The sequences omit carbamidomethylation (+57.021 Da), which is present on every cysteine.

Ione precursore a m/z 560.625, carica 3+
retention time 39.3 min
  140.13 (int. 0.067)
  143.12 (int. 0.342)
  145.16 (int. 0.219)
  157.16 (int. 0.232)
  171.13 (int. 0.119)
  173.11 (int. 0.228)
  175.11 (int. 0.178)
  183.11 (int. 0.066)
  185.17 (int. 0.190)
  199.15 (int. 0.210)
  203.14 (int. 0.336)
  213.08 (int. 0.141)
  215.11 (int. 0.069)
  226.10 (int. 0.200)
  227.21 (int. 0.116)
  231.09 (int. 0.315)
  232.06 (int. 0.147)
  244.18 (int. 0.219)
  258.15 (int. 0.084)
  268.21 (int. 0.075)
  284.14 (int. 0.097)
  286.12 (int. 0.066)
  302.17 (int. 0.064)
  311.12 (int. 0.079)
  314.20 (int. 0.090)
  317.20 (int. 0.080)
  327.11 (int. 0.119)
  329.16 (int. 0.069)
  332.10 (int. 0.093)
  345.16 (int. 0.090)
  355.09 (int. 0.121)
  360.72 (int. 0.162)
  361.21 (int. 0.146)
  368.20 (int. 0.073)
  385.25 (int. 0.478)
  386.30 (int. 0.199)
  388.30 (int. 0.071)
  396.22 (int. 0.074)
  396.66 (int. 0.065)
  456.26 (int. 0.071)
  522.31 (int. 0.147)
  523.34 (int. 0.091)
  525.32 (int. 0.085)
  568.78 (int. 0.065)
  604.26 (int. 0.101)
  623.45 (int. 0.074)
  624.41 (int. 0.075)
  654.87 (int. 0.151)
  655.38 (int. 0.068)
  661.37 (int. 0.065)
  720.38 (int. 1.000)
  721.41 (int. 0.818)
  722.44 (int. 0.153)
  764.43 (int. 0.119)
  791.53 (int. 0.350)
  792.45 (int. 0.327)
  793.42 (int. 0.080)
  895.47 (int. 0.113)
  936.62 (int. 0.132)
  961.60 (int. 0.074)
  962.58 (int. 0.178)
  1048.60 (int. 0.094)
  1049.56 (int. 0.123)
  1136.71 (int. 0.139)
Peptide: AATETASSGLAPTHPIR - 0.99
Modifications: none; Chemical formula: C71H118N22O25; Monoisotopic mass: 1678.8638 Da; Explained intensity: 39%; Protein match: 14-3-3 domain-containing protein (AB1Y20_020595, A0AB34JYH1); Residues the ladder does not order: E4-A6, P15-I16
Ions assigned:
y1 175.11
y3 385.25
y4 522.31
y5 623.45
y6 720.38
y7 791.53
y7(2+) 396.22
y8(3+) 302.17
y9 961.60
y10 1048.60
y11(2+) 568.78
b2 143.12
b3 244.18
y1-H2O 157.16
y3-NH3 368.20
b3-H2O 226.10
b4-H2O 355.09
b5-H2O 456.26
a4 345.16
a7 or y12(2+) 604.26

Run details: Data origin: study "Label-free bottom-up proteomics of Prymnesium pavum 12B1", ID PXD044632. The sample derives from Prymnesium parvum. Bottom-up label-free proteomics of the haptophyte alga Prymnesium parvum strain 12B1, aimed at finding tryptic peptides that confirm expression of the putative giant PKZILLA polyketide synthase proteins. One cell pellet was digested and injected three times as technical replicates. Sample conditions: strain: 12B1; material: lyophilized cell pellet; extract: tryptic peptides (urea/SDS lysate). Digestion was done with trypsin. Fragmentation: HCD; instrument: Orbitrap Fusion. Fragment m/z values are accurate only to about 0.5.